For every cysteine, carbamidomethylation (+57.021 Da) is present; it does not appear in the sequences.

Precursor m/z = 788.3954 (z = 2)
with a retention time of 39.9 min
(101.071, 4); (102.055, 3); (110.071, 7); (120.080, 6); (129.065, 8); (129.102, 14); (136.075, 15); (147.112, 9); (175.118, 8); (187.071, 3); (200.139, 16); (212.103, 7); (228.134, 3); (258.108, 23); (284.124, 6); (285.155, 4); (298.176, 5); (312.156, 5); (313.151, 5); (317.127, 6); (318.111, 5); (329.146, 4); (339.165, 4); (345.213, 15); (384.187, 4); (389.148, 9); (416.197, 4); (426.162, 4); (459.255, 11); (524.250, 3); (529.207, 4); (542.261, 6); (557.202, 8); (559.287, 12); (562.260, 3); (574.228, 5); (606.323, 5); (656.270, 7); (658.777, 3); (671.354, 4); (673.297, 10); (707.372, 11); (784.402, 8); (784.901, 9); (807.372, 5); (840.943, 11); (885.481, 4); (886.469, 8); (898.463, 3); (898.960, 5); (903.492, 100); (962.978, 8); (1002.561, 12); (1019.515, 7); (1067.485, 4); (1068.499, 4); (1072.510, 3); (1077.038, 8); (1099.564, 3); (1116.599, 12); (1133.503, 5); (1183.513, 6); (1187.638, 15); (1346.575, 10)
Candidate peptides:
1. AGEMANVPVTFNPTK (0.99)
PTMs: none
Molecular formula: C69H110N18O22S
Mass error: -0.0 ppm
Share of listed intensity explained: 64%
Bonds covered: 11 of 14
Observed mass: 1574.776 Da
Order taken from the database: A1-G2, P8-V9, P13-T14
Ion assignments:
(101.071, 4) <a2+>; (102.055, 3) <immonium E>; (110.071, 7) <n/a>; (120.080, 6) <immonium F>; (129.065, 8) <b2+>; (129.102, 14) <y1-H2O+>; (136.075, 15) <n/a>; (147.112, 9) <y1+>; (175.118, 8) <n/a>; (187.071, 3) <int. GE>; (200.139, 16) <n/a>; (212.103, 7) <int. NP>; (228.134, 3) <n/a>; (258.108, 23) <b3+>; (284.124, 6) <n/a>; (285.155, 4) <int. ANV>; (298.176, 5) <int. PVT>; (312.156, 5) <n/a>; (313.151, 5) <int. NPT>; (317.127, 6) <int. MAN>; (318.111, 5) <int. GEM>; (329.146, 4) <n/a>; (339.165, 4) <n/a>; (345.213, 15) <y3+>; (384.187, 4) <n/a>; (389.148, 9) <b4+>; (416.197, 4) <int. MANV>; (426.162, 4) <n/a>; (459.255, 11) <y4+>; (524.250, 3) <n/a>; (529.207, 4) <n/a>; (542.261, 6) <n/a>; (557.202, 8) <b6-NH3+>; (559.287, 12) <int. PVTFN>; (562.260, 3) <n/a>; (574.228, 5) <b6+>; (606.323, 5) <y5+>; (656.270, 7) <b7-NH3+>; (658.777, 3) <n/a>; (671.354, 4) <n/a>; (673.297, 10) <b7+>; (707.372, 11) <y6+>; (784.402, 8) <n/a>; (784.901, 9) <n/a>; (807.372, 5) <n/a>; (840.943, 11) <n/a>; (885.481, 4) <y8-H2O+>; (886.469, 8) <y8-NH3+>; (898.463, 3) <n/a>; (898.960, 5) <n/a>; (903.492, 100) <y8+>; (962.978, 8) <n/a>; (1002.561, 12) <y9+>; (1019.515, 7) <n/a>; (1067.485, 4) <n/a>; (1068.499, 4) <n/a>; (1072.510, 3) <n/a>; (1077.038, 8) <n/a>; (1099.564, 3) <n/a>; (1116.599, 12) <y10+>; (1133.503, 5) <n/a>; (1183.513, 6) <n/a>; (1187.638, 15) <y11+>; (1346.575, 10) <n/a>

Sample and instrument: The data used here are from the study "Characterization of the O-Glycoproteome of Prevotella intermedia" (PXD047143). The analysed material came from Prevotella intermedia ATCC 25611 = DSM 20706. Experimental condition: strain: ATCC 25611. Protease: trypsin. The mass spectrometer used for acquisition was Orbitrap Fusion Lumos.